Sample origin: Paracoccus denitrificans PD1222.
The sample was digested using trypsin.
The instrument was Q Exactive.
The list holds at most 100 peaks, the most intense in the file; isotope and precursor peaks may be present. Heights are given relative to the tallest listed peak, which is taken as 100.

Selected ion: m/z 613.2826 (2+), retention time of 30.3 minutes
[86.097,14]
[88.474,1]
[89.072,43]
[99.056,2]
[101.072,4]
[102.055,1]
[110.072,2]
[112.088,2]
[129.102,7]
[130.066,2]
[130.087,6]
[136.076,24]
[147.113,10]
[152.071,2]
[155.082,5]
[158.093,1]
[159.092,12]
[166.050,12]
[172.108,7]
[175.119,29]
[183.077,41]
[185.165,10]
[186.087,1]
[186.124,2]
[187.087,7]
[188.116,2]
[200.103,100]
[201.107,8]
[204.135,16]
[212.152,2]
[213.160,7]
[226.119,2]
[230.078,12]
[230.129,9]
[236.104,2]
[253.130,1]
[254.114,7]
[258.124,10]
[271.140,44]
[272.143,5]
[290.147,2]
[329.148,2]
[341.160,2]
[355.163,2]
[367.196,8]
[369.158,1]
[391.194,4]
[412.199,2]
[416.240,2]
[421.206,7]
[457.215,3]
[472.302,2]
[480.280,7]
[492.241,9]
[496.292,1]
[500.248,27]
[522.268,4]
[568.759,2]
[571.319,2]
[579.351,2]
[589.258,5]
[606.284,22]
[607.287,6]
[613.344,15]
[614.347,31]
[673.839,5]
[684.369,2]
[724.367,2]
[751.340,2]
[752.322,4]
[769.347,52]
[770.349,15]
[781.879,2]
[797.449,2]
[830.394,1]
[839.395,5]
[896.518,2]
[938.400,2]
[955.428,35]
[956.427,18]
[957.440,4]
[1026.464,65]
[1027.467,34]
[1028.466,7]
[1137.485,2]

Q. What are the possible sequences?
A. AQAWYNTTDR, confident, 99%

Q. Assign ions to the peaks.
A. 101.072 Q immonium, 112.088 R-NH3 immonium, 136.076 Y immonium, 158.093 y1-NH3, 159.092 W immonium, 172.108 a2, 175.119 y1, 183.077 b2-NH3, 200.103 b2, 201.107 b2 isotope, 230.129 AW-CO internal, 253.130 b3-H2O, 254.114 b3-NH3, 258.124 AW internal, 271.140 b3, 272.143 b3 isotope, 290.147 y2, 391.194 y3, 457.215 b4, 492.241 y4, 568.759 y9-H2O^2, 589.258 y5-NH3, 606.284 y5, 607.287 y5 isotope, 751.340 y6-H2O, 752.322 y6-NH3, 769.347 y6, 770.349 y6 isotope, 938.400 y7-NH3, 955.428 y7, 956.427 y7 isotope, 1026.464 y8, 1027.467 y8 isotope, 1028.466 y8 2nd isotope
Probable co-eluting peptide: DNVVIHEGTLK (2+), giving 147.113 y1, 230.078 b2, 329.148 b3, 684.369 y6, 797.449 y7, 896.518 y8